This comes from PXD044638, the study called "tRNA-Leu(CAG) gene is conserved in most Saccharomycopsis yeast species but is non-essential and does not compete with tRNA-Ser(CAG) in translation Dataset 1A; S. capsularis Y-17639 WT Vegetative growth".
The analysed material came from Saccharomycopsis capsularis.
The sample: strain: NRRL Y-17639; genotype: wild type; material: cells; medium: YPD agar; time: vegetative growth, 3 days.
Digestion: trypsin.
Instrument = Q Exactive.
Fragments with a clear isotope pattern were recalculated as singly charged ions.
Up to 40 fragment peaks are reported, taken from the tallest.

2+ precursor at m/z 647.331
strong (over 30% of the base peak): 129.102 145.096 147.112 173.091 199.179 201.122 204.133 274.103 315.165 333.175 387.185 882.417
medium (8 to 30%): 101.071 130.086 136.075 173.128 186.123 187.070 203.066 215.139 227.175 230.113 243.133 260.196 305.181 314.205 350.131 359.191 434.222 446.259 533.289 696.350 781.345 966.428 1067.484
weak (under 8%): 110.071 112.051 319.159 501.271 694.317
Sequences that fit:
1) ILTGQSTSEETK - 0.90
Monoisotopic mass: 1292.6460 Da | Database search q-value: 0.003 | Protein match: non-chaperonin molecular chaperone ATPase (DASC09_016830, A0AAV5QHV0) | Order not shown by the fragments: G4-Q5, T7-T11
Fragment ions: 147.112 (y1), 694.317 (y6), 781.345 (y7), 966.428 (y9), 1067.484 (y10), 227.175 (b2), 129.102 (y1-H2O), 130.086 (y1-NH3), 359.191 (y3-H2O), 199.179 (a2), 101.071 (imm Q)